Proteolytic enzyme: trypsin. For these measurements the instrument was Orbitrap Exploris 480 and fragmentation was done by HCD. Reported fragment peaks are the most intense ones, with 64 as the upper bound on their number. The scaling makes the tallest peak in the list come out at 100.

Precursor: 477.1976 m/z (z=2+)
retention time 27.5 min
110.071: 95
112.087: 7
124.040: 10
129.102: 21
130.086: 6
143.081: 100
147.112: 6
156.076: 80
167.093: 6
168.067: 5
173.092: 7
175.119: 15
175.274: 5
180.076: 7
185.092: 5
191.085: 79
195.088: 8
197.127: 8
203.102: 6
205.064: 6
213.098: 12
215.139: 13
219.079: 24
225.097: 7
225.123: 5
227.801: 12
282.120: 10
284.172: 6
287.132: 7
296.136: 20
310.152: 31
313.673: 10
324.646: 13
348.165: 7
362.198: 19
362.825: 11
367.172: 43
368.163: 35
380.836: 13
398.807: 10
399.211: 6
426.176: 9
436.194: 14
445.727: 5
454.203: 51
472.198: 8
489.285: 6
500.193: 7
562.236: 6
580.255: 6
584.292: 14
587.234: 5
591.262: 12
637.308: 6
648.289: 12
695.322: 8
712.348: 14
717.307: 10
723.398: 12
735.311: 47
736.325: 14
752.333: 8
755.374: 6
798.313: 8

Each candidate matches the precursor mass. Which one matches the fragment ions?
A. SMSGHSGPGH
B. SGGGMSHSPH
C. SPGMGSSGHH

Option A, SMSGHSGPGH. A count of matched b and y ions gives 14 for A, 2 for B and 3 for C.

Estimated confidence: confident
Peak labels:
110.071: imm. H
156.076: y1
191.085: a2
195.088: y2-H2O
213.098: y2
219.079: b2
225.097: internal HS
282.120: internal SGH
287.132: y6-H2O++
296.136: y6++
310.152: y3
324.646: y7++
367.172: y4
368.163: y8++
436.194: y5-H2O
454.203: y5
472.198: a5
500.193: b5
591.262: y6
648.289: y7
717.307: y8-H2O
735.311: y8
798.313: b9